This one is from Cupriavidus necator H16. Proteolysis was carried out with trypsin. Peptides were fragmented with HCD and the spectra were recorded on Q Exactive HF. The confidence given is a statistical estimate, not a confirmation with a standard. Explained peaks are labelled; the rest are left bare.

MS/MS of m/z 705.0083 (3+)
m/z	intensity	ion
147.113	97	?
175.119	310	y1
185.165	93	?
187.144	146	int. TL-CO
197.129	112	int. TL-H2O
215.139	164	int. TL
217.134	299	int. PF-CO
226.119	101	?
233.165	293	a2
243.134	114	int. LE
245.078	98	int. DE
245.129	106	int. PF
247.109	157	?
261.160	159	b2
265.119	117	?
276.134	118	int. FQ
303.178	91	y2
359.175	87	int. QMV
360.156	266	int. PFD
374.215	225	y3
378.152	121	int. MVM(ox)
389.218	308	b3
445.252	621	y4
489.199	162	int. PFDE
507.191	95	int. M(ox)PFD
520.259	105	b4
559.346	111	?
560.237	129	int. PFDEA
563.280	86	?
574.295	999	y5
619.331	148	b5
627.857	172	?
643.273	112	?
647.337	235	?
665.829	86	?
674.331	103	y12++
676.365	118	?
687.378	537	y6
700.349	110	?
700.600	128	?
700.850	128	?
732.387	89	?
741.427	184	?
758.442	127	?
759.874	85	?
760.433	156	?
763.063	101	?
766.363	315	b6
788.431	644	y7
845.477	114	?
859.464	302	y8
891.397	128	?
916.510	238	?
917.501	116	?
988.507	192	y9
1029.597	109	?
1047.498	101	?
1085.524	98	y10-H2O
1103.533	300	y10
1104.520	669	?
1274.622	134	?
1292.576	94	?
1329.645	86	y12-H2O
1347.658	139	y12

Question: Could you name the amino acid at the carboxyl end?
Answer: Arginine, R.

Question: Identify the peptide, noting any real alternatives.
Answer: IFQMVM(ox)PFDEATLEAAQR
Est. probability: 0.99

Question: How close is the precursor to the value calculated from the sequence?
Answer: Calculation gives m/z 705.0079, hence an error of +0.5 ppm.

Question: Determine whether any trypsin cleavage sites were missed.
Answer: Zero.

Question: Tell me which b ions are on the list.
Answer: b2, b3, b4, b5 and b6.